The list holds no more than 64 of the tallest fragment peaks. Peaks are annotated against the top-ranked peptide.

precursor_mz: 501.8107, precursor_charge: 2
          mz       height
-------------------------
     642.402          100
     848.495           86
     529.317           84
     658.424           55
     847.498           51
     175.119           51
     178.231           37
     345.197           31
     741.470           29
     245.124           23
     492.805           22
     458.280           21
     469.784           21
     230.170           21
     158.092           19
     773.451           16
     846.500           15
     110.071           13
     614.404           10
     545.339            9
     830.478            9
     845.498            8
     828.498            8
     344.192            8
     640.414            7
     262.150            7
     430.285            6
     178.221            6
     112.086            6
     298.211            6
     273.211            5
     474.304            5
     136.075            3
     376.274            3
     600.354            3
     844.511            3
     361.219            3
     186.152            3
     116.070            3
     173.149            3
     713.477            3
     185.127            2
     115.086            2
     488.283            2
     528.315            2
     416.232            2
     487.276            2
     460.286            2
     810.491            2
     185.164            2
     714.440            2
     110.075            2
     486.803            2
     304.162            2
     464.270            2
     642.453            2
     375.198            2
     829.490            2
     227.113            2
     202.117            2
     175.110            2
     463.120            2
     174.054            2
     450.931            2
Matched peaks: 175.12 y1 +R, 262.15 y2 +S, 361.22 y3 +V, 474.30 y4 +L, 545.34 y5 +A, 658.42 y6 +L, 345.20 b1 +(+229.16)-D, 458.28 b2 +L, 529.32 b3 +A, 642.40 b4 +L, 741.47 b5 +V, 828.50 b6 +S, 158.09 y1-NH3, 245.12 y2-NH3, 344.19 y3-NH3, 528.32 y5-NH3, 640.41 y6-H2O, 810.49 b6-H2O, 430.29 a2, 614.40 a4, 713.48 a5, 492.81 precursor-H2O++, 185.13 LA internal, 298.21 LAL internal, 112.09 imm(R-NH3), 230.17 tag ion
Possible sequences:
1) (+229.16)-DLALVSR | very strong
Modified residues: a TMT 6/10/11-plex tag on the N-terminus
Molecular formula: C41[13C]4H80N11[15N]O13
Theoretical neutral mass: 1001.6072 Da
Error: -0.4 ppm
Share of listed intensity explained: 62%
Cleavages seen: 6 of 6
Neutral mass: 1001.607 Da
Order taken from the database: none

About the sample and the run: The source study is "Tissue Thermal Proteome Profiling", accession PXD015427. The sample comes from Rattus norvegicus. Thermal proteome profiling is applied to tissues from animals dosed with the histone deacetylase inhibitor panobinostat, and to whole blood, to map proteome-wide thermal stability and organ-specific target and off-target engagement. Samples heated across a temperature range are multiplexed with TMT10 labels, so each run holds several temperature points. Proteolysis was carried out with trypsin. Precursors were fragmented using HCD; instrument: Q Exactive.